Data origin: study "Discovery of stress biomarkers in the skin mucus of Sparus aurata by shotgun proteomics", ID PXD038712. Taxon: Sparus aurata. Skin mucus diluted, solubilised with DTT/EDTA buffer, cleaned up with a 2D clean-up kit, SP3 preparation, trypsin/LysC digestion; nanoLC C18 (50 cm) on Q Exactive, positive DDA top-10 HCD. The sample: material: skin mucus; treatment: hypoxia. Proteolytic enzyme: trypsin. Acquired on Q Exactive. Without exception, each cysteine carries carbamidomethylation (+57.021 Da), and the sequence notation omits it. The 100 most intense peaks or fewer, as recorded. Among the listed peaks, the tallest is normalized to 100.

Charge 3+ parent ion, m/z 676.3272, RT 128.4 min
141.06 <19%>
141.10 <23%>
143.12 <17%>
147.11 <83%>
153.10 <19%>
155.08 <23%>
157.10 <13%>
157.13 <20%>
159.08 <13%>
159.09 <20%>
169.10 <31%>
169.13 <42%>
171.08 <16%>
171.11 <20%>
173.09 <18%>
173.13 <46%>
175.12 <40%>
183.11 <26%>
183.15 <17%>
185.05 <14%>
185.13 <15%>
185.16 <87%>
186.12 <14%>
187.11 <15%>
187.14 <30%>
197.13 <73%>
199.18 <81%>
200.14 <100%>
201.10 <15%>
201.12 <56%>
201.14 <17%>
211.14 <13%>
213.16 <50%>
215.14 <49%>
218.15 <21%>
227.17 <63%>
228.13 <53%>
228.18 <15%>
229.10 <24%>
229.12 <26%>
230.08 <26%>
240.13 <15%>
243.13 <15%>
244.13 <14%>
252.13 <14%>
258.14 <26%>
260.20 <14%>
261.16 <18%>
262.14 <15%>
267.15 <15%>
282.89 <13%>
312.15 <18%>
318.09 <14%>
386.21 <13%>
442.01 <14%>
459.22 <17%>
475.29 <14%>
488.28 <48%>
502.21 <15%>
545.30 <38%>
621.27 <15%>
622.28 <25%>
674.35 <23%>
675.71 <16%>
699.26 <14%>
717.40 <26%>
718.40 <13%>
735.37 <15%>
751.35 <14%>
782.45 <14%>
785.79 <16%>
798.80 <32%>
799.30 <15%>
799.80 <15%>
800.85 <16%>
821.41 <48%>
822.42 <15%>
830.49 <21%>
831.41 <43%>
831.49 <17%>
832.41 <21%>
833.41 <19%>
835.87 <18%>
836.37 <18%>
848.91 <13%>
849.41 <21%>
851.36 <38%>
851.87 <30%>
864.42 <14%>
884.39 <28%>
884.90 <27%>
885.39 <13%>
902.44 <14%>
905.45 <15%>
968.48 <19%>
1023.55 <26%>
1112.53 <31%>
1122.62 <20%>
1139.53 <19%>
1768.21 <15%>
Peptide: IVVGSDDQTGSFFEGPPFK (90%)
PTMs: none; Mass error: -4.2 ppm; Cleavages seen: 8 of 18; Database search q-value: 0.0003; From protein: WD repeat domain 1 (WDR1, A0A671UFB5); Protein positions: 163-181; Observed mass: 2025.960 Da
Marked peaks: 147.11 -> y1 +K | 488.28 -> y4 +PPF | 545.30 -> y5 +G | 674.35 -> y6 +E | 821.41 -> y7 +F | 968.48 -> y8 +F | 1112.53 -> y10 +GS | 213.16 -> b2 +IV | 185.16 -> a2 | 822.42 -> y7 M+1